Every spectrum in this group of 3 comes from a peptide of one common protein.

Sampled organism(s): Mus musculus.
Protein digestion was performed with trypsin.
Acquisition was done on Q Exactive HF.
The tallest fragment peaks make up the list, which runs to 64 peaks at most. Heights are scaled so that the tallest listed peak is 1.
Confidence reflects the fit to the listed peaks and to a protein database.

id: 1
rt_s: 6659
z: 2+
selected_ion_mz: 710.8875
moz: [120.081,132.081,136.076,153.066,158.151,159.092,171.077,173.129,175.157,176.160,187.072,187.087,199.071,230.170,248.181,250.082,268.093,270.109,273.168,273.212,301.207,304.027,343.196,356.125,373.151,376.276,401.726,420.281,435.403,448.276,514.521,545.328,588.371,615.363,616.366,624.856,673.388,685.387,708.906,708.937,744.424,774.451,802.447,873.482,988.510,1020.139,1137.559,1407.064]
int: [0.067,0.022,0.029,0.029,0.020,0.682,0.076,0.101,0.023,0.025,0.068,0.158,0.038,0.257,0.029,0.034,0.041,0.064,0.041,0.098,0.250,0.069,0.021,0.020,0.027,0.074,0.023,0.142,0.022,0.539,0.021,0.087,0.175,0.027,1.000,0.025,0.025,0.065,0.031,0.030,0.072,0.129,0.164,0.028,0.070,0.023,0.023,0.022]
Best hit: (tmt)-AFPAWADTSIL
Estimated probability: 99%
Other contenders: none
Peak annotations:
120.08 → imm(F)
159.09 → imm(W)
187.07 → internal AD
230.17 → whole tag
273.21 → a1
301.21 → b1
373.15 → internal WAD
420.28 → a2
448.28 → b2
545.33 → b3
588.37 → a4
616.37 → b4
774.45 → a5
802.45 → b5
873.48 → b6
988.51 → b7

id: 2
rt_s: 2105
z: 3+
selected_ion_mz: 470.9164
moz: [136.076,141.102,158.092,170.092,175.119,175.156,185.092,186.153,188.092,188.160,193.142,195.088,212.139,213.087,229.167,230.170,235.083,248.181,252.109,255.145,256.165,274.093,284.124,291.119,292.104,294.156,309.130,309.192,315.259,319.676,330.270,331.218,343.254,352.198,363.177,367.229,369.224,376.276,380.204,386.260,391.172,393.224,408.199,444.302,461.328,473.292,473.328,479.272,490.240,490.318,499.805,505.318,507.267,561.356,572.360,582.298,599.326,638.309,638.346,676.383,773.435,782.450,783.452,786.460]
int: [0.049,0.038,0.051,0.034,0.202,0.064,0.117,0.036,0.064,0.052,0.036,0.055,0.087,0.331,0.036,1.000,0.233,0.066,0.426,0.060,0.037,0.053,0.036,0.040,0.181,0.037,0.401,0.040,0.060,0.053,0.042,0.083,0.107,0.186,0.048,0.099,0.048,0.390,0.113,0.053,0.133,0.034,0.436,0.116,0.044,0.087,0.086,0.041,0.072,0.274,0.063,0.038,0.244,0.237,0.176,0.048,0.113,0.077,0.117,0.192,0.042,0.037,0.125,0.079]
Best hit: NHGVVMPDANK(tmt)
Estimated probability: 99%
Other contenders: none
Peak annotations:
185.09 → internal PD-CO
195.09 → internal HG
213.09 → internal PD
230.17 → whole tag
235.08 → b2-NH3
252.11 → b2
256.17 → internal GVV
284.12 → internal PDA
291.12 → b3-H2O
292.10 → b3-NH3
294.16 → internal HGV
309.13 → b3
376.28 → y1
380.20 → a4
391.17 → b4-NH3
393.22 → internal HGVV
408.20 → b4
473.29 → y2-NH3
479.27 → a5
490.24 → b5-NH3
490.32 → y2
507.27 → b5
561.36 → y3
638.31 → b6
676.38 → y4
773.44 → y5

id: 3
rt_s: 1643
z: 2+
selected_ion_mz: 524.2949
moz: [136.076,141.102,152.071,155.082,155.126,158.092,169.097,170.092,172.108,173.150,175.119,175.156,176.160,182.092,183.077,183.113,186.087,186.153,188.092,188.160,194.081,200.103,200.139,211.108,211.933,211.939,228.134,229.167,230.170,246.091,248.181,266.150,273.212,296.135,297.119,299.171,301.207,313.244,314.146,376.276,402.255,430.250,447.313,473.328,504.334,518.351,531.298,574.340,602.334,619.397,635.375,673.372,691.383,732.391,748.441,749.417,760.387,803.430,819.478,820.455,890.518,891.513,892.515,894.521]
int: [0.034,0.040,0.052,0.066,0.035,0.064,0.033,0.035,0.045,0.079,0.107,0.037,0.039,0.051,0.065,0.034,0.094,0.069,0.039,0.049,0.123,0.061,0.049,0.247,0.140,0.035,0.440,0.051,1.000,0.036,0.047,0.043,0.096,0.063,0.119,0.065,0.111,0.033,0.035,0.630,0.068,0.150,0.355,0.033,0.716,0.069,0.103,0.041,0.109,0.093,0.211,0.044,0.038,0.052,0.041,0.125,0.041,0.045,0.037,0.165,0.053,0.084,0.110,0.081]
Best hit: VQANMGAK(tmt)
Estimated probability: 99%
Other contenders: none
Peak annotations:
158.09 → internal AN-CO
172.11 → internal QA-CO
186.09 → internal AN
200.10 → internal QA
200.14 → a2
211.11 → b2-NH3
228.13 → b2
230.17 → whole tag
246.09 → internal NM
299.17 → b3
314.15 → internal QAN
376.28 → y1
447.31 → y2
504.33 → y3
635.38 → y4
732.39 → y5-NH3
749.42 → y5
803.43 → y6-NH3
820.46 → y6

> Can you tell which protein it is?
Methylmalonate-semialdehyde/malonate-semialdehyde dehydrogenase [acylating], mitochondrial (Aldh6a1, Q9EQ20).

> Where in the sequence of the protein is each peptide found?
AFPAWADTSIL (89-99), VQANMGAK (280-287), NHGVVMPDANK (288-298).

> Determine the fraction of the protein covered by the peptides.
30 out of 535 residues (6%).